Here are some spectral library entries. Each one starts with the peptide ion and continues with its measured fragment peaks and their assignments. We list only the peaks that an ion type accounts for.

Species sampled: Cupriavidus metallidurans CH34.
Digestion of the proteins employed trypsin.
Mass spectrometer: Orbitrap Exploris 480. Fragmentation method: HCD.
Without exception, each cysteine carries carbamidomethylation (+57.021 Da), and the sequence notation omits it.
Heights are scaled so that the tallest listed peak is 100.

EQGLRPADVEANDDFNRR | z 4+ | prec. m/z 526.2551
(849.428 38) b8-H2O
(759.850 29) y13++
(618.792 27) y10++ isotope
(618.291 27) y10++
(615.971 100) y16+++ isotope
(615.637 78) y16+++
(568.756 44) y9++
(566.305 18) b5-H2O
(559.753 19) y9-H2O++
(558.941 13) y14+++
(504.235 48) y8++
(468.718 13) y7++
(354.182 46) y5++
(297.120 14) b3-H2O
(296.669 52) y4++
(284.124 20) PAD internal
(240.098 27) b2-H2O
(175.120 48) y1
Probability correct: 0.99

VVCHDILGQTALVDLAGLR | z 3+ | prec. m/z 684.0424
(1194.593 10) b11
(1176.586 9) b11-H2O
(1105.543 9) b10-H2O
(1028.610 25) y10
(1022.507 17) b9
(927.561 37) y9
(894.452 22) b8
(856.524 85) y8
(837.429 48) b7
(743.440 100) y7
(724.344 52) b6
(696.346 11) a6
(644.372 97) y6
(611.260 31) b5
(588.795 8) b11-H2O++
(562.281 11) b10++
(553.277 34) b10-H2O++
(529.345 62) y5
(511.758 6) b9++
(416.261 24) y4
(413.124 10) CHD internal
(399.233 8) y4-NH3
(345.224 20) y3
(199.144 7) b2
(186.087 14) GQ internal
(185.129 6) AL internal
(175.119 24) y1
(173.092 8) TA internal
(171.149 18) a2
(158.092 6) y1-NH3
(157.133 7) AL-CO internal
Probability correct: 0.99

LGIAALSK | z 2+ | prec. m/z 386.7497
(659.410 10) y7
(602.395 3) y6
(489.301 9) y5
(347.229 6) y3
(234.146 8) y2
(201.125 5) y4-NH3++
(171.112 7) b2
(147.112 6) y1
(143.118 7) a2
(129.102 11) y1-H2O
(86.096 100) imm. L/I
(84.081 4) imm. K-NH3
Probability correct: 0.99

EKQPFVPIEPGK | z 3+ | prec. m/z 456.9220
(739.426 24) y7
(640.364 48) y6
(630.326 13) b5
(612.314 25) b5-H2O
(543.314 11) y5
(501.283 6) KQPF internal
(465.245 13) b4-H2O
(430.231 17) y4
(412.217 28) y4-H2O
(405.212 6) b7-NH3++
(386.204 17) b3
(370.214 12) y7++
(368.194 13) b3-H2O
(340.188 16) PIE internal
(320.685 38) y6++
(301.187 100) y3
(283.176 6) y3-H2O
(258.146 6) b2
(245.131 10) PF internal
(240.134 38) b2-H2O
(217.134 9) PF-CO internal
(211.144 21) PI internal
(204.134 14) y2
(187.106 10) y2-NH3
(186.124 10) y2-H2O
(183.149 40) PI-CO internal
(155.081 5) PG internal
(147.113 43) y1
Probability correct: 0.99